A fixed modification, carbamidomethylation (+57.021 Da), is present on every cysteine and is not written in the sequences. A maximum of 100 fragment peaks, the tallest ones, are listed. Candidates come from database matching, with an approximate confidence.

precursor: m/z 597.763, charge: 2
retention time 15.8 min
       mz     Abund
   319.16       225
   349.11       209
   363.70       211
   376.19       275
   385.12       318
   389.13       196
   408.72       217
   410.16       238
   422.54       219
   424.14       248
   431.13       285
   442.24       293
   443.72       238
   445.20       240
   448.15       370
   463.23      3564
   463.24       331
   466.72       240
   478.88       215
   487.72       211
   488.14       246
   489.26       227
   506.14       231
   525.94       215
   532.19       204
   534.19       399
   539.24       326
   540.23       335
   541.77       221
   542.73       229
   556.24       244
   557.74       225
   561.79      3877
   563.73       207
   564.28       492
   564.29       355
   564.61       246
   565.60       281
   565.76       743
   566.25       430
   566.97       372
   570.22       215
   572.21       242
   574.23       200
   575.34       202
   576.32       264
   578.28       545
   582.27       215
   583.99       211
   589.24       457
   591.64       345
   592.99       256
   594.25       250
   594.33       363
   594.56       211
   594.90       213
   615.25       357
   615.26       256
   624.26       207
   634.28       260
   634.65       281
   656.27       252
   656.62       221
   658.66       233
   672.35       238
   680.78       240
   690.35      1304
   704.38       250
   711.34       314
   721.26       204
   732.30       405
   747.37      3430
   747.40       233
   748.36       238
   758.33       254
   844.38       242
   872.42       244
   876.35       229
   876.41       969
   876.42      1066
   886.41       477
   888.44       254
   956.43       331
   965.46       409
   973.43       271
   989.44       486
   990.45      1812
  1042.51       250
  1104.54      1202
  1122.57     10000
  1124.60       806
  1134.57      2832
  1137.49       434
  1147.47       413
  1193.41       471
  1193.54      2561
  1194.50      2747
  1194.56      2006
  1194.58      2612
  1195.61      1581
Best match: GM(ox)NEGQVSGSGR
Reliability: 0.99
Modified residues: oxidation on M2
Theoretical neutral mass: 1193.5095 Da
Share of listed intensity explained: 23%
From protein: Dihydrolipoyllysine-residue succinyltransferase component of 2-oxoglutarate dehydrogenase complex (D1632_12020, A0A3M7L6J6)
Location: 138-149
Species: Chryseobacterium nematophagum
Assigned peaks: 463.23 -> y5; 747.37 -> y8; 990.45 -> y10; 690.35 -> y7; 876.42 -> y9; 565.76 -> parent-CH4SO++; 589.24 -> parent-NH3++; 1137.49 -> y11; 732.30 -> b7; 448.15 -> b4; 431.13 -> b4-NH3; 376.19 -> y4; 973.43 -> y10-NH3; 488.14 -> b5-NH3; 672.35 -> y7-H2O; 876.35 -> b9

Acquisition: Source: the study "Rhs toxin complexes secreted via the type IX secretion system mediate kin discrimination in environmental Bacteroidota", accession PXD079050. The sample comes from Chryseobacterium nematophagum. Sample details: material: culture supernatant (secreted proteins); genotype: wild type; time: overnight culture; extract: TCA precipitation. The protease used was trypsin. For these measurements the instrument was timsTOF HT.